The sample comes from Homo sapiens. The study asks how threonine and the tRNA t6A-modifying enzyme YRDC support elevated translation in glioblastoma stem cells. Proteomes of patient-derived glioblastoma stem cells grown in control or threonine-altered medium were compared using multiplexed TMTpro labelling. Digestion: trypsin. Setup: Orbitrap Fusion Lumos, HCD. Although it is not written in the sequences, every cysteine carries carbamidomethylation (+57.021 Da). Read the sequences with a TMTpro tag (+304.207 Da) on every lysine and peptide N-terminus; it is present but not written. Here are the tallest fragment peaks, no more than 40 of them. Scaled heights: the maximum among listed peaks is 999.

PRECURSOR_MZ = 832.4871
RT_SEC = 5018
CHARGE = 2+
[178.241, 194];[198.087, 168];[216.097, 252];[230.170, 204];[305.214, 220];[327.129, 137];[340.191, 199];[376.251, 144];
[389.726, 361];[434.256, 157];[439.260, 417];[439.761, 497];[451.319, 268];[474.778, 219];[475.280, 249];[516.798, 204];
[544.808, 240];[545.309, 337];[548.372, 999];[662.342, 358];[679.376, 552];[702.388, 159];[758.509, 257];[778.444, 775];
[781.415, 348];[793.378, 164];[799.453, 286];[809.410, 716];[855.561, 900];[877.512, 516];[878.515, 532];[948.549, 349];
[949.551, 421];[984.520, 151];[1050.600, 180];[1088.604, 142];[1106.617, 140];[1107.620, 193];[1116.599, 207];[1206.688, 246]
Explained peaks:
451.319 → y1
548.372 → y2
758.509 → y4
855.561 → y5
434.256 → b1
662.342 → b3
809.410 → b4
1116.599 → b7
781.415 → a4
1088.604 → a7
305.214 → cleaved tag
Proposed peptide: ENNFPPLPK (0.99)
Mods: only the fixed ones | Elemental formula: C65[13C]14H124N14[15N]4O20 | Explained intensity: 35% | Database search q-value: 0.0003 | Protein: Secretory carrier-associated membrane protein 4 (SCAMP4, Q969E2) | Taxon: Homo sapiens